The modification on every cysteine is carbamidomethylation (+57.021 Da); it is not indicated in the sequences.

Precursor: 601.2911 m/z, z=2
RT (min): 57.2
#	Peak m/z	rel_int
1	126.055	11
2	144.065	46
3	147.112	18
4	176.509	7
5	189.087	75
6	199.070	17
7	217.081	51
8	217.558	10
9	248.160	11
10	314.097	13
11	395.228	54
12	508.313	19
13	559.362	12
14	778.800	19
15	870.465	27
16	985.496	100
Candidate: DTDTNFIFTK (0.99)
Chemical formula: C54H80N12O19 | Calculated monoisotopic mass: 1200.5663 Da | Error: +1.1 ppm | Cleavages seen: 6 of 9 | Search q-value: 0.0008 | Protein: THIF-type NAD/FAD binding fold domain-containing protein (GSPATT00017092001, A0DI54) | Measured neutral mass: 1200.568 Da | Residues the ladder does not order: D1-T2, T4-F6
Matched peaks: y(1) 147.112 | a(2) 189.087 | b(2)-H2O 199.070 | b(2) 217.081 | y(2) 248.160 | b(3)-H2O 314.097 | y(3) 395.228 | y(4) 508.313 | y(7) 870.465 | y(8) 985.496

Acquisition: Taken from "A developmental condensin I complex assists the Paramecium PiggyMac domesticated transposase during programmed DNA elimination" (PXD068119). The sample material stems from Paramecium tetraurelia. Proteolysis: trypsin. Measurements were performed with timsTOF Pro 2 as the instrument.